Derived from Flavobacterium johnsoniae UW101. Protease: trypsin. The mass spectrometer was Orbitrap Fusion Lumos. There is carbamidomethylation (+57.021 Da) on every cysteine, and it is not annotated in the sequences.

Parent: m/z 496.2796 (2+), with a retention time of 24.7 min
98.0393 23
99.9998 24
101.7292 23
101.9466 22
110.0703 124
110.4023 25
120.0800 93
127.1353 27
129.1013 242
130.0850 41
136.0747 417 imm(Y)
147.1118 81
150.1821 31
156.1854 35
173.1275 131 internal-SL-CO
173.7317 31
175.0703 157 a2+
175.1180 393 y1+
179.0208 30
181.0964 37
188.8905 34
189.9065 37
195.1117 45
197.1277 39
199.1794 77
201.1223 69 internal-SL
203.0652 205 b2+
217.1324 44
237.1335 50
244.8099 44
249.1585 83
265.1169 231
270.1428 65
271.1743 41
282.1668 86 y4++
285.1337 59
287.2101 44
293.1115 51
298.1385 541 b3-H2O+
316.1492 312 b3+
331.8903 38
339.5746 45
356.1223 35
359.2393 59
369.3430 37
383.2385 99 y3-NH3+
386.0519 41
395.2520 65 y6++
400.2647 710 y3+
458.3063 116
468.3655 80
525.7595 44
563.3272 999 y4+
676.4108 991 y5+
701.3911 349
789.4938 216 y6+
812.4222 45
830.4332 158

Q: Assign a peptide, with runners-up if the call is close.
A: DSLLYPKR
Certainty: almost certain
Looks chimeric with: YENEVALR (2+, m/z 497.25): b2+ 293.11, y3+ 359.24, y4+ 458.31, y6+ 701.39, y7+ 830.43